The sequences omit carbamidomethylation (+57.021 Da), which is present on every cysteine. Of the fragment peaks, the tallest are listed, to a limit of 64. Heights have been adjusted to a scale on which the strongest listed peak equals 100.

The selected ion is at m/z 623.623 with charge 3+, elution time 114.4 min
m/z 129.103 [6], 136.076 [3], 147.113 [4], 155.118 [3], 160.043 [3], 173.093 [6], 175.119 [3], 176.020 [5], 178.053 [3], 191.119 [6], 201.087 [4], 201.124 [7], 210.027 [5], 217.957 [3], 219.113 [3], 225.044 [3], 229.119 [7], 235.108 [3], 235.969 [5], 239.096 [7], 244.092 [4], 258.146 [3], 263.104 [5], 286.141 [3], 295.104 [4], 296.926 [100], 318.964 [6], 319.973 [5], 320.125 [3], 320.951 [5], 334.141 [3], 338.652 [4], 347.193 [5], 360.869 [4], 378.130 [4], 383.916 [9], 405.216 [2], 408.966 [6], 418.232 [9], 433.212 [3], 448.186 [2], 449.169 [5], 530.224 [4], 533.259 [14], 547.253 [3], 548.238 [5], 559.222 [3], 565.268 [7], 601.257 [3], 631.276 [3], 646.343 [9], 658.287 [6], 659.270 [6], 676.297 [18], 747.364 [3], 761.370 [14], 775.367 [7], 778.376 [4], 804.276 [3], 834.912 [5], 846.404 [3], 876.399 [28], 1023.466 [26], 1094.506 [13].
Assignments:
147.113,y_1
347.193,y_3
418.232,y_4
533.259,y_5
646.343,y_6
761.370,y_7
876.399,y_8
1023.466,y_9
1094.506,y_10
229.119,b_2
286.141,b_3
433.212,b_4
548.238,b_5
676.297,b_6
775.367,b_7
846.404,b_8
129.103,y_1-H2O
530.224,b_5-H2O
658.287,b_6-H2O
659.270,b_6-NH3
201.124,a_2
258.146,a_3
405.216,a_4
173.093,int(AE-CO)
191.119,int(AF-CO)
201.087,int(AE)
219.113,int(AF)
235.108,int(FD-CO)
244.092,int(DQ)
263.104,int(FD)
320.125,int(GFD)
334.141,int(EGF)
378.130,int(FDD)
448.186,int(GFDQ)
449.169,int(EGFD)
Sequences that fit:
1) VEGFDQVAFDDIDAAEK - 0.99
Elemental formula: C82H121N19O31; Monoisotopic mass: 1867.8476 Da; Backbone bonds with an ion: 14 of 16; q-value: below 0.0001; Observed mass: 1867.847 Da; Residues the ladder does not order: V1-E2, A15-E16

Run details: Enzyme: trypsin. The peptides were measured on Q Exactive.